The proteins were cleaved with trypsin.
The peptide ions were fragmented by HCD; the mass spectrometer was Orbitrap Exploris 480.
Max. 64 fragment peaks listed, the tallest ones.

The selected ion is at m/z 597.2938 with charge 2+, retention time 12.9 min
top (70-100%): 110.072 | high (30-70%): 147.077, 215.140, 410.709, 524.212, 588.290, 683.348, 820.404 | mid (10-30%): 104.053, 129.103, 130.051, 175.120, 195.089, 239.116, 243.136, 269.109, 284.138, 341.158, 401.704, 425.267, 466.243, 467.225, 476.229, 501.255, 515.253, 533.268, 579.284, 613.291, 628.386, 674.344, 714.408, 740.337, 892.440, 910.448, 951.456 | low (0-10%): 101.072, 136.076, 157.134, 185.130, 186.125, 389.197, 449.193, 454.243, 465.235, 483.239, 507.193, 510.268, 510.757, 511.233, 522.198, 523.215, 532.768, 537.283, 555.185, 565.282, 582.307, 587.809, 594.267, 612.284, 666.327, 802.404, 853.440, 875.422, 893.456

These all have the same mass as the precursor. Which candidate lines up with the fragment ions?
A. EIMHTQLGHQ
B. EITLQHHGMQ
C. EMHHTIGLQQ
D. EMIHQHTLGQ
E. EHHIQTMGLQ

EIMHTQLGHQ, option A.

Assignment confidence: 99%
Identified fragments:
101.072  imm Q
104.053  imm M
110.072  imm H
130.051  y1-NH3+
147.077  y1+
195.089  internal GH
215.140  a2+
239.116  internal HT
243.136  b2+
269.109  internal MH
284.138  y2+
341.158  y3+
401.704  y7-H2O++
410.709  y7++
454.243  y4+
467.225  y8-H2O++
476.229  y8++
483.239  a4+
511.233  b4+
515.253  b9-H2O++
532.768  y9++
565.282  y5-NH3+
582.307  y5+
588.290  precursor-H2O++
594.267  b5-H2O+
612.284  b5+
666.327  y6-NH3+
683.348  y6+
740.337  b6+
802.404  y7-H2O+
820.404  y7+
853.440  b7+
892.440  b8-H2O+
910.448  b8+
951.456  y8+